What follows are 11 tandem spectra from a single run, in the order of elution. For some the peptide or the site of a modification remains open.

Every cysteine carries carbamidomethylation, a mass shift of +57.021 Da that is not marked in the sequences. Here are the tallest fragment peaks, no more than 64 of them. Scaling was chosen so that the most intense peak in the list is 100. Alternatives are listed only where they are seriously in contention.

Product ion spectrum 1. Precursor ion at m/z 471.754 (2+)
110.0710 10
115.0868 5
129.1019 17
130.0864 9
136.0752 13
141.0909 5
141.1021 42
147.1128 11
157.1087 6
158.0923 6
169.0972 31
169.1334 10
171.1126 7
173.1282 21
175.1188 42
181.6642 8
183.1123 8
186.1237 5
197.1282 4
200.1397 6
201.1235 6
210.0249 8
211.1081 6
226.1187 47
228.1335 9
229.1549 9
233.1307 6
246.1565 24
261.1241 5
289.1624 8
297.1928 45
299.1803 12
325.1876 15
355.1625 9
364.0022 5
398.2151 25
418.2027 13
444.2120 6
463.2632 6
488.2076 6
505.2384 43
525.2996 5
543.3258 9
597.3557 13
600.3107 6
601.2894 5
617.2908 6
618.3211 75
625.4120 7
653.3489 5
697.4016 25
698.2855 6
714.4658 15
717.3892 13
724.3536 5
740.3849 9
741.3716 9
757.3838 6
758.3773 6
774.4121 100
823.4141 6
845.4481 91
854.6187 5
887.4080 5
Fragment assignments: 175.1188 y_1, 418.2027 y_4, 505.2384 y_5, 618.3211 y_6, 717.3892 y_7, 774.4121 y_8, 845.4481 y_9, 169.0972 b_2, 226.1187 b_3, 325.1876 b_4, 525.2996 b_6, 157.1087 y_1-H2O, 158.0923 y_1-NH3, 488.2076 y_5-NH3, 600.3107 y_6-H2O, 601.2894 y_6-NH3, 757.3838 y_8-NH3, 141.1021 a_2, 297.1928 a_4, 173.1282 int LS-CO, 183.1123 int LS-H2O, 201.1235 int LS, 228.1335 int AGV
Sequence: PAGVLSGGER
ID confidence: high

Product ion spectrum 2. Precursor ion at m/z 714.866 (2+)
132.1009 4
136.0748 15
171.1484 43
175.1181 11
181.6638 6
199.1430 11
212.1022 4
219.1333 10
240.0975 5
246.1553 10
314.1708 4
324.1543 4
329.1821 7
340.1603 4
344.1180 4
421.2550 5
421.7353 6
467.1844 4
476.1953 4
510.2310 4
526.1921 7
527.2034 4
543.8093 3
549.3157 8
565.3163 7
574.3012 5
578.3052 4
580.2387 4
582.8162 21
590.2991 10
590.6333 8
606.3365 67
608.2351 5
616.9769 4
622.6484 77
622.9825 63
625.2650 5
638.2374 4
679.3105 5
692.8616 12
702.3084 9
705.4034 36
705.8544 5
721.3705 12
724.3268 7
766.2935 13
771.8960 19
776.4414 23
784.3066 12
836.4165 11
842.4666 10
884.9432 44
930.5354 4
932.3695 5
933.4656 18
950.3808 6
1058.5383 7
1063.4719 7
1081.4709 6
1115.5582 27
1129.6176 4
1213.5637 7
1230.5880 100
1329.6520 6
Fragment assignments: 175.1181 y_1, 421.2550 y_3, 549.3157 y_5, 606.3365 y_6, 705.4034 y_7, 776.4414 y_8, 1058.5383 y_11, 1115.5582 y_12, 1230.5880 y_13, 1329.6520 y_14, 199.1430 b_2, 314.1708 b_3, 724.3268 b_8, 1213.5637 y_13-NH3, 171.1484 a_2, 705.8544 p-H2O^2
Sequence: VVDGD(-h2o)GQAVGGAFVR
ID confidence: fairly high

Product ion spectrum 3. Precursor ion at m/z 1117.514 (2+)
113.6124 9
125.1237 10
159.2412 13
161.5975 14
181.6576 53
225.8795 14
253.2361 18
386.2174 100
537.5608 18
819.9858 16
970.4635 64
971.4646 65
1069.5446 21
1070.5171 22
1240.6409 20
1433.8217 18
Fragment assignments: 386.2174 y_4, 970.4635 y_10, 1069.5446 y_11, 971.4646 y_10+i
Sequence: AYADAGADCVAVVPATAEDPGGR with an M+1 precursor
ID confidence: low

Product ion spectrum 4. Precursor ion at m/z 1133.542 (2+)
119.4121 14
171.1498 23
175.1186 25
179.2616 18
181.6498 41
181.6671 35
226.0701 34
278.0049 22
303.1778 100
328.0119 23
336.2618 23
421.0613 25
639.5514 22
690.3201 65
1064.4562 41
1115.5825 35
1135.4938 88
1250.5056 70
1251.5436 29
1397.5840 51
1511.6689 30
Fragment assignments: 175.1186 y_1, 303.1778 y_2, 690.3201 y_6, 1064.4562 y_10, 1135.4938 y_11, 1250.5056 y_12, 1397.5840 y_13, 171.1498 a_2
Sequence: VVSANGQVLFDASTADNTGDQR with an M+1 precursor
ID confidence: fairly high

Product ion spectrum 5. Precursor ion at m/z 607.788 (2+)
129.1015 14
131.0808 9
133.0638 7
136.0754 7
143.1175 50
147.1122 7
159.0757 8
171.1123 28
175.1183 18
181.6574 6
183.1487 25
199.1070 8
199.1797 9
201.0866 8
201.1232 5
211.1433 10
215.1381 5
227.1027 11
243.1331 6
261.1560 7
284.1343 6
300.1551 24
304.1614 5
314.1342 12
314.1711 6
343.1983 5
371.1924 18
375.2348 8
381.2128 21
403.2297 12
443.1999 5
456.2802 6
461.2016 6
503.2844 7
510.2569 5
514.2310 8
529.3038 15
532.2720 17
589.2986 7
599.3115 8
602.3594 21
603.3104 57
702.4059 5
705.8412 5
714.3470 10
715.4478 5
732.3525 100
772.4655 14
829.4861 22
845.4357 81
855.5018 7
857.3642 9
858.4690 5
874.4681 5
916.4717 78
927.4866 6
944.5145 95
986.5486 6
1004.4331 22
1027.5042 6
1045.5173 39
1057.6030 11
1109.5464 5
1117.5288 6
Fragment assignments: 284.1343 y_3, 514.2310 y_5, 857.3642 y_8, 1004.4331 y_9, 1117.5288 y_10, 211.1433 b_2, 183.1487 a_2
Sequence: PLFDDITEGHA
ID confidence: medium

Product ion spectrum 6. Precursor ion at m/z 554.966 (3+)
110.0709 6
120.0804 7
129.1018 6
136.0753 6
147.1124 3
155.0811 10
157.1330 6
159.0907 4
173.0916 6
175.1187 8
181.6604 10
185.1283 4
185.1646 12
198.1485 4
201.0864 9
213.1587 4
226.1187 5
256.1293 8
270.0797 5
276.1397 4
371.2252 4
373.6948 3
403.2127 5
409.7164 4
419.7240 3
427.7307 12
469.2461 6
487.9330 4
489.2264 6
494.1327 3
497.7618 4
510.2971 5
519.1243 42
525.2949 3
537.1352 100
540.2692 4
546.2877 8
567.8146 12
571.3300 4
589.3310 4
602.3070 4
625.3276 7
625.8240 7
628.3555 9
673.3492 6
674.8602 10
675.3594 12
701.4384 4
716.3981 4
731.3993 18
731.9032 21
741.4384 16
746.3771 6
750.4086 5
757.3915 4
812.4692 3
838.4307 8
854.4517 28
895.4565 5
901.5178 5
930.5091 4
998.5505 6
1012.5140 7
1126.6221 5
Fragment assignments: 175.1187 y_1, 403.2127 y_3, 540.2692 y_4, 750.4086 y_6, 510.2971 y_8^2, 567.8146 y_9^2, 625.3276 y_10^2, 674.8602 y_11^2, 731.3993 y_12^2, 201.0864 b_2, 895.4565 b_8-NH3, 173.0916 a_2, 110.0709 imm(H), 625.8240 y_10^2+i, 675.3594 y_11^2+i, 731.9032 y_12^2+i
Sequence: AELVDDRIPLHPMR with an M+1 precursor
ID confidence: high

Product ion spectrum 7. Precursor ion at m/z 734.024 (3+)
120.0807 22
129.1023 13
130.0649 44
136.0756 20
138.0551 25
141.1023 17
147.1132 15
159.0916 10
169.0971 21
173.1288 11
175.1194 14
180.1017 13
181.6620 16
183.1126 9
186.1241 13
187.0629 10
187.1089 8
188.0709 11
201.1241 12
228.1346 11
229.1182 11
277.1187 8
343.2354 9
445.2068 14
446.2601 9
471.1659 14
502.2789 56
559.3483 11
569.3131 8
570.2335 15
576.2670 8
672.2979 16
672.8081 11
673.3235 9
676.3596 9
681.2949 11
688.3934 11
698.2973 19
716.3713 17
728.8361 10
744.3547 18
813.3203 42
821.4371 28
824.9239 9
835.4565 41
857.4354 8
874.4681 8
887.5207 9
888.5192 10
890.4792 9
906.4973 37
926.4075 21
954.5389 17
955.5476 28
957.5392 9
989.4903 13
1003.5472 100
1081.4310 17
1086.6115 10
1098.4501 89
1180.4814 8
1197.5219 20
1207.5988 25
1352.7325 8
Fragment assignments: 147.1132 y_1, 446.2601 y_4, 559.3483 y_5, 688.3934 y_6, 835.4565 y_7, 906.4973 y_8, 1003.5472 y_9, 502.2789 y_9^2, 471.1659 b_3, 570.2335 b_4, 698.2973 b_5, 813.3203 b_6, 926.4075 b_7, 1098.4501 b_9, 1197.5219 b_10, 129.1023 y_1-H2O, 1081.4310 b_9-NH3, 1180.4814 b_10-NH3, 141.1023 int PA-CO, 169.0971 int PA, 201.1241 int DI-CO, 228.1346 int VQ, 229.1182 int DI, 277.1187 int FE, 445.2068 int PAFE, 673.3235 int PAFELD, 120.0807 imm(F), 159.0916 imm(W)
Sequence: W(diox)DHVQDIGDVPAFELDAIK
ID confidence: fairly high

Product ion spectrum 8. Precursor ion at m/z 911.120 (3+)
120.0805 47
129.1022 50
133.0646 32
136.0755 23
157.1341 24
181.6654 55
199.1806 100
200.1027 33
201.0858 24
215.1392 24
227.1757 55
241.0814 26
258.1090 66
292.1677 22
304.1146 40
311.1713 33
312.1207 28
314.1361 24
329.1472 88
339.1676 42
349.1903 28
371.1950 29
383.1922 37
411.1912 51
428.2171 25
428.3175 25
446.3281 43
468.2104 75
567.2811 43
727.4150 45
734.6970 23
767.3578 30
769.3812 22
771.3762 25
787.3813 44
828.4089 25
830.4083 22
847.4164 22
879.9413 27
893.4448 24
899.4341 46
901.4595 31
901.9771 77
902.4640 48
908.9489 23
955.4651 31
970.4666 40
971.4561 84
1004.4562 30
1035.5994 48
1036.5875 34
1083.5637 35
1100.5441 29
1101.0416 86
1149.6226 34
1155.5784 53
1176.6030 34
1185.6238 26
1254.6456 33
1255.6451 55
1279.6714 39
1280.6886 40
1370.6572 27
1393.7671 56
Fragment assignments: 349.1903 y_3, 771.3762 y_7, 828.4089 y_8, 899.4341 y_9, 970.4666 y_10, 1083.5637 y_11, 1255.6451 y_13, 1370.6572 y_14, 1100.5441 y_22^2, 227.1757 b_2, 129.1022 y_1-H2O, 199.1806 a_2, 200.1027 int AAG, 258.1090 int DAA, 304.1146 int TSD, 314.1361 int DPT, 120.0805 imm(F), 1101.0416 y_22^2+i
Sequence: LITSDPTDAANFLDATLAAGHEGVMAK with an M+2 precursor
ID confidence: low
Alternatives: LITSDPTDAAN(deam)FLDATLAAGHEGVMAK with an M+1 precursor, low

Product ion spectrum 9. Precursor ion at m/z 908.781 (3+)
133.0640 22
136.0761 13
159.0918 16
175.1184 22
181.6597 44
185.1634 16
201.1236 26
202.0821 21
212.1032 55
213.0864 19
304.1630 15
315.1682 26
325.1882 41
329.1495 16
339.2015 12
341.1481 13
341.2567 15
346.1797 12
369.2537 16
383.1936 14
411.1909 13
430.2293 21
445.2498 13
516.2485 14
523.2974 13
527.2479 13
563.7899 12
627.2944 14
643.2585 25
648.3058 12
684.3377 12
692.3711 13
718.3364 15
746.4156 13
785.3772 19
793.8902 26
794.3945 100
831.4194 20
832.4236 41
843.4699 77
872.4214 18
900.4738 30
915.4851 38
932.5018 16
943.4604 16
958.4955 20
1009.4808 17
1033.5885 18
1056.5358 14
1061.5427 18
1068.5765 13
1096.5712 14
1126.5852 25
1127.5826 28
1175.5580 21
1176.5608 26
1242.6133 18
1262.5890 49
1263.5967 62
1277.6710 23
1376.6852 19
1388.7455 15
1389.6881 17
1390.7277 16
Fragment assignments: 175.1184 y_1, 346.1797 y_3, 445.2498 y_4, 746.4156 y_7, 843.4699 y_8, 958.4955 y_9, 1126.5852 y_11, 563.7899 y_11^2, 201.1236 a_2, 159.0918 imm(W), 1127.5826 y_11+i
Sequence: EVSWLEPLPDVTDDPADPSTIVGNR with an M+2 precursor
ID confidence: fairly high

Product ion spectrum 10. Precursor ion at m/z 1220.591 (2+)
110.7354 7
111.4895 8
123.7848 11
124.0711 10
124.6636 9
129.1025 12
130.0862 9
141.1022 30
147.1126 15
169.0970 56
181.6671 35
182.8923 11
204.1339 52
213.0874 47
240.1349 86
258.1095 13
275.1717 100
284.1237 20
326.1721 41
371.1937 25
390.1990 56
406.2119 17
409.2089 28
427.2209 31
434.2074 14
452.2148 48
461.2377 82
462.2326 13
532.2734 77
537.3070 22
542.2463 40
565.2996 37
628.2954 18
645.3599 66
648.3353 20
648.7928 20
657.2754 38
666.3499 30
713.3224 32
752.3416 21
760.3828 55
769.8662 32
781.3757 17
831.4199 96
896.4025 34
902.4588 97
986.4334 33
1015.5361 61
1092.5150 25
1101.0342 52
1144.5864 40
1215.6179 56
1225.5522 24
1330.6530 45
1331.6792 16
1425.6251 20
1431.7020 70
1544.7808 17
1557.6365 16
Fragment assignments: 147.1126 y_1, 204.1339 y_2, 275.1717 y_3, 390.1990 y_4, 461.2377 y_5, 532.2734 y_6, 645.3599 y_7, 760.3828 y_8, 831.4199 y_9, 902.4588 y_10, 1015.5361 y_11, 1144.5864 y_12, 1215.6179 y_13, 1330.6530 y_14, 1431.7020 y_15, 1544.7808 y_16, 1101.0342 y_22^2, 169.0970 b_2, 240.1349 b_3, 452.2148 b_5, 565.2996 b_6, 666.3499 b_7, 781.3757 b_8, 896.4025 b_9, 1225.5522 b_12, 1425.6251 b_14, 129.1025 y_1-H2O, 130.0862 y_1-NH3, 434.2074 b_5-H2O, 648.3353 b_7-H2O, 1092.5150 b_11-H2O, 141.1022 a_2, 537.3070 a_6, 213.0874 int PD, 258.1095 int AAD, 284.1237 int APD, 326.1721 int PDL, 371.1937 int LAAD, 427.2209 int PDLT, 542.2463 int PDLTD, 657.2754 int PDLTDD
Sequence: PAAPDLTDDLTDAELAADLAADAGK
ID confidence: high

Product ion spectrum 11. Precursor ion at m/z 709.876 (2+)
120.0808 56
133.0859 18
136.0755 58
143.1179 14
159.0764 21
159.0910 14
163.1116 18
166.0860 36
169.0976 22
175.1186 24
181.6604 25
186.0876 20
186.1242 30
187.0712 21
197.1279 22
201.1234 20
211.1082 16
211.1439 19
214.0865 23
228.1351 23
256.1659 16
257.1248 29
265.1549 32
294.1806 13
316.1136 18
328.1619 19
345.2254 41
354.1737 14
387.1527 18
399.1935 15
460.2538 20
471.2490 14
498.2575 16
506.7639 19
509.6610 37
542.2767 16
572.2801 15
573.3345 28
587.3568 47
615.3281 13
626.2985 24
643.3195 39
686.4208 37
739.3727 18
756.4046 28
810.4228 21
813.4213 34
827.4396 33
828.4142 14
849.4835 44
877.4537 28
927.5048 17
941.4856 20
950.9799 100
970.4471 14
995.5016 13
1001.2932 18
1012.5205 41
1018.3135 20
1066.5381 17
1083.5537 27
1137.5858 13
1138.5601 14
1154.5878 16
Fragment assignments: 166.0860 y_1, 265.1549 y_2, 256.1659 b_3, 643.3195 b_6, 756.4046 b_7, 827.4396 b_8, 1012.5205 b_10, 1083.5537 b_11, 1154.5878 b_12, 626.2985 b_6-NH3, 739.3727 b_7-NH3, 995.5016 b_10-NH3, 1066.5381 b_11-NH3, 615.3281 a_6, 257.1248 int AGQ, 328.1619 int AGQA, 120.0808 imm(F), 159.0910 imm(W)
Sequence: AALSNWIAGQAAVF
ID confidence: high

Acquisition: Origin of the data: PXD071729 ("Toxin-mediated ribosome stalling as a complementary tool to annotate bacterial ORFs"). The material is from Mycobacterium tuberculosis H37Rv. The digesting enzyme was trypsin. Tandem mass spectra were obtained on Orbitrap Eclipse.